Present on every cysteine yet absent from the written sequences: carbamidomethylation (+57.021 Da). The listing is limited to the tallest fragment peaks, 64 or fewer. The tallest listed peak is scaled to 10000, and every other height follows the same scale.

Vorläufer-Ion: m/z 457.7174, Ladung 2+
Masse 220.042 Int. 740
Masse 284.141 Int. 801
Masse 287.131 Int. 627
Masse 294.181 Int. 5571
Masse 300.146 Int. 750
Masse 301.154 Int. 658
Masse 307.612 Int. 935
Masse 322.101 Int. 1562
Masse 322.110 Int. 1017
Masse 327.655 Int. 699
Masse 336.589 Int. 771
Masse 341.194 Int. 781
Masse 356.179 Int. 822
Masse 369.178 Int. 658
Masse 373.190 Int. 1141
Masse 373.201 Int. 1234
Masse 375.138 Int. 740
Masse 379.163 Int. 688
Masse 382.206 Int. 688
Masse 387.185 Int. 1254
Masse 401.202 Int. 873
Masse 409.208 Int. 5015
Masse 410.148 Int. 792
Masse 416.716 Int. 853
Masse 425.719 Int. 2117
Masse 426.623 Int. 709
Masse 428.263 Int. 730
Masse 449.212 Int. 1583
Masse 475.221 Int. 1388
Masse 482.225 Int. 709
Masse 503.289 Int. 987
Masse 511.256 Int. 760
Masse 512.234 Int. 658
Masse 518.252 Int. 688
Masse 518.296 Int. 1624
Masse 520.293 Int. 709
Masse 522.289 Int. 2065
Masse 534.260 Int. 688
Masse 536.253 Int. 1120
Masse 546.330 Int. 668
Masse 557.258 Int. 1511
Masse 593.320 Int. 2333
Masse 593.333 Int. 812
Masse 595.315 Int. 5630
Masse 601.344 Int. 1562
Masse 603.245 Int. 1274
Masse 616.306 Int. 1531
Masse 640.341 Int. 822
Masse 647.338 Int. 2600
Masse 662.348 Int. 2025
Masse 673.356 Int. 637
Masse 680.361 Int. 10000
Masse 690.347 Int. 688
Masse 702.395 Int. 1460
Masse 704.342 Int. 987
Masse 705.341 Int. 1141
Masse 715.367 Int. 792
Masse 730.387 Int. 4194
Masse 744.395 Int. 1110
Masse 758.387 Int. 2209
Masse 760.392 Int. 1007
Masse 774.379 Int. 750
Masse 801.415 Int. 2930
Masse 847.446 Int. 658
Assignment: SM[+15.9949]SAIDFK [99%]
Modifications: oxidation on M2 | Calculated monoisotopic mass: 913.4215 Da | Mass error: -1.4 ppm | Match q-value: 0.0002 | From protein: Parvulin-like PPIase (CCNA_01971, A0A0H3C975) | Position in protein: 49-56 | Organism: Caulobacter vibrioides | Order not fixed by the main ion series: S1-M2, F7-K8
Matched peaks:
  294.18 y2
  322.11 b3
  375.14 b4-H2O
  387.19 internal SAID
  409.21 y3
  425.72 precursor-CH4SO++
  449.21 precursor-NH3++
  522.29 y4
  557.26 b6-CH4SO
  593.33 y5
  603.25 b6-H2O
  662.35 y6-H2O
  680.36 y6

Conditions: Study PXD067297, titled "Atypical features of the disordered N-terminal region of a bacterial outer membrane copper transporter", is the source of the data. Sample from Caulobacter vibrioides NA1000. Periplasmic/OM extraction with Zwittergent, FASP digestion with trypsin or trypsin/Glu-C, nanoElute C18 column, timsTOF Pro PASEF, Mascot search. The sample: strain: NA1000; medium: PYE. Protease: trypsin. The measurements were made on timsTOF Pro.